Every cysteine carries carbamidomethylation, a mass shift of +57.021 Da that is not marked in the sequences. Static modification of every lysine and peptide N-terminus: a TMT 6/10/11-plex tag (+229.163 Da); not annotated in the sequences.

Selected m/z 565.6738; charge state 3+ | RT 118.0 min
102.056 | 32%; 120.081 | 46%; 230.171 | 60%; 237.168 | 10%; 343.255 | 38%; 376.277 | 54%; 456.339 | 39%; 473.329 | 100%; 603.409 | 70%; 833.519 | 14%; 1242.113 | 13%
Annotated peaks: immonium E 102.056, immonium F 120.081, intact tag 230.171, y2^2 237.168, b1 343.255, y1 376.277, b2 456.339, y2 473.329, b3 603.409, b5-18 833.519
Match: LLFFTEELPK
Match confidence: 99%
Modifications: only the fixed ones | Formula: C77[13C]8H133N13[15N]2O20 | Theoretical neutral mass: 1694.0060 Da | Precursor error: -3.8 ppm | Matched intensity: 97% | Cleavages seen: 5 of 9 | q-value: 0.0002

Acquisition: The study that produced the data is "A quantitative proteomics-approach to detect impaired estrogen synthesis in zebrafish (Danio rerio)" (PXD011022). The sample under study is from Danio rerio. Recorded for this sample: material: testis; time: 21 days exposure. The protein sample was treated with trypsin for digestion. Instrument | Q Exactive.